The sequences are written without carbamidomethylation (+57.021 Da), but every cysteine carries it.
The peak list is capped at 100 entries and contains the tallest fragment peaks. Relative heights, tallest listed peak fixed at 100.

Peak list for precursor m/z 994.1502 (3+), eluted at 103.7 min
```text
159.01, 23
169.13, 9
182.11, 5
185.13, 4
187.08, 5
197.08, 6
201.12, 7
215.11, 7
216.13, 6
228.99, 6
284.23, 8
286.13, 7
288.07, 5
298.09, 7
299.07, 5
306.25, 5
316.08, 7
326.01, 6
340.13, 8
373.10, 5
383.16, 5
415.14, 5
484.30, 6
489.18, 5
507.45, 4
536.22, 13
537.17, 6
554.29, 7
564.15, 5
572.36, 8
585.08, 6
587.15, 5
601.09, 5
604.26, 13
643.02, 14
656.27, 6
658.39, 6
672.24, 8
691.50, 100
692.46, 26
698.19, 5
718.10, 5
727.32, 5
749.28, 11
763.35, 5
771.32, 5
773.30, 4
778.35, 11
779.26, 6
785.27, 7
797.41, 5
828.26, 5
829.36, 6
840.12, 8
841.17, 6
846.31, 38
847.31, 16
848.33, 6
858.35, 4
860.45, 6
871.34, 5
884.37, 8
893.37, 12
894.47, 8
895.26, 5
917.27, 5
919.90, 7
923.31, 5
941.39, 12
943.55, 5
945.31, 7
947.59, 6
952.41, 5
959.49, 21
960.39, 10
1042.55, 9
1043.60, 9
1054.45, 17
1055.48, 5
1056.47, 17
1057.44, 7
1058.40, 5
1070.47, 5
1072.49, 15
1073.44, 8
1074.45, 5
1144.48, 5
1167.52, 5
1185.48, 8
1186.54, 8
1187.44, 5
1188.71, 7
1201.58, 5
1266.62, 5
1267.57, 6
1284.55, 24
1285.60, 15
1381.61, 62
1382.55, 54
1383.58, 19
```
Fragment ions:
y(1) +Y 182.11
y(3) +TG 340.13
y(5) +PV 536.22
y(8) +GGK 778.35
y(9) +D 893.37
y(10) +Y 1056.47
y(12) +PM 1284.55
y(13) +P 1381.61
y(13) 2+ 691.50
b(2) +IT 215.11
b(9) 959.49
b(10) +I 1072.49
b(11) +L 1185.48
b(2)-H2O 197.08
b(4)-H2O 383.16
b(9)-H2O 941.39
b(10)-H2O 1054.45
b(11)-H2O 1167.52
a(2) 187.08
y(12) 2+ or b(12) 2+ 643.02
b(15)-H2O 2+ or y(15)-H2O 2+ 840.12
immonium W 159.01
y(8) isotope 779.26
y(9) isotope 894.47
b(9) isotope 960.39
b(10)-H2O isotope 1055.48
y(10) isotope 1057.44
b(10) isotope 1073.44
y(12) isotope 1285.60
y(13) isotope 1382.55
Candidates, best first:
- ITSVGEDWAILVWEPPMYDGGKPVTGY (confidence 99%)
Modifications: none
Precursor mass error: -2.6 ppm
Share of listed intensity explained: 51%
Bond coverage: 12 of 26
Source protein: Myosin-binding protein C, fast-type (MYBPC2, Q14324)
Precursor neutral mass: 2979.429 Da
Residues the ladder does not order: I1-T2, S3-A9, V12-E14, P16-M17, G20-K22, P23-V24, T25-G26

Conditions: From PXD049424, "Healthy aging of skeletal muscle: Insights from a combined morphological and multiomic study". Sample organism: Homo sapiens. Conditions of this sample: material: skeletal muscle biopsy; clinical group: healthy (no neuromuscular disorder); extract: whole tissue protein lysate, tryptic digest. The protease used was trypsin. Spectra were recorded on Orbitrap Fusion Lumos using HCD fragmentation. Fragment masses are of low resolution, good to about 0.5 m/z.